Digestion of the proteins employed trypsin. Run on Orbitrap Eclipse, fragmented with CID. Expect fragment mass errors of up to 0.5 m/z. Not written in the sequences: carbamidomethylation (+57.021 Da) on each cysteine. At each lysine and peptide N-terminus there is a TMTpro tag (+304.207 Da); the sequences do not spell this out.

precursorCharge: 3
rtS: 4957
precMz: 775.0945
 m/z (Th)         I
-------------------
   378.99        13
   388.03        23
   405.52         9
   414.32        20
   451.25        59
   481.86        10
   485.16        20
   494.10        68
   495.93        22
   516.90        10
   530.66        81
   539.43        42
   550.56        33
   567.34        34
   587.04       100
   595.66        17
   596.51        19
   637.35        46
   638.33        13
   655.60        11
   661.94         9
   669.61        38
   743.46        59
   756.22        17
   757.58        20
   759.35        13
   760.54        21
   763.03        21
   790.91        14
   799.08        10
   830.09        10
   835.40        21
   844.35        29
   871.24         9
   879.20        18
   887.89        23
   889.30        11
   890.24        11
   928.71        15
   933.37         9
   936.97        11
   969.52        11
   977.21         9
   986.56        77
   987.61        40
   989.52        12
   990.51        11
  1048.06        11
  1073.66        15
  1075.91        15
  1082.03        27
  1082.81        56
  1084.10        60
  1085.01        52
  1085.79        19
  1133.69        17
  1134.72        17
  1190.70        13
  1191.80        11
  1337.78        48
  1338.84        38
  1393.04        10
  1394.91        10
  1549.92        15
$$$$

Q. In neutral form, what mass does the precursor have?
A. Applying (m/z − 1.00728) × 3 yields 2322.262 Da.

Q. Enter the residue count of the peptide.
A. The peptide is 15 residues long.

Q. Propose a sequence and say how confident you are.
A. HQGSLYSLFPDHSVK
Estimated confidence: 99%
Other contenders: none

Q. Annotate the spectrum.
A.
| m/z | ion |
|---|---|
| 587.04 | b8-H2O++ |
| 986.56 | y6+ |
| 451.25 | y1+ |
| 1337.78 | b9+ |
| 637.35 | y3+ |
| 539.43 | b7++ |
| 987.61 | y6+ isotope |
| 1338.84 | b9+ isotope |
| 669.61 | b9++ |
| 567.34 | y7++ |
| 550.56 | y2+ |
| 844.35 | b12++ |
| 887.89 | b13++ |
| 388.03 | y4++ |
| 495.93 | b6++ |
| 414.32 | a1+ or b5++ |
| 1133.69 | y7+ |
| 1549.92 | b11+ |
| 1190.70 | b8+ |
| 638.33 | y3+ isotope |
| 969.52 | y6-NH3+ |
| 1191.80 | b8+ isotope |
| 889.30 | y5+ |
| 936.97 | b14++ |